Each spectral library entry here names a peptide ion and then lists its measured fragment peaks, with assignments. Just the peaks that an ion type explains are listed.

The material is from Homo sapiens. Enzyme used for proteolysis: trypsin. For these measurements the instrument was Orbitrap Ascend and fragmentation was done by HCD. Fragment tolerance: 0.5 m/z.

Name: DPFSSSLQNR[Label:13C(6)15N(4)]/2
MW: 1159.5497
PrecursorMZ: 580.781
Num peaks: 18
120.01 389 imm. F
167.16 69 y1-H2O
185.08 398 y1 or a2
195.03 72 b2-H2O
213.07 136 b2
342.04 68 b3-H2O
360.06 105 b3
427.24 81 y3
429.13 106 b4-H2O
447.15 90 b4
514.43 99 y9-H2O^2+
522.38 70 y4-H2O
540.39 147 y4
572.10 216 parent-H2O^2+
627.30 153 y5
714.41 515 y6
801.45 999 y7
948.56 526 y8
Est. probability: 99%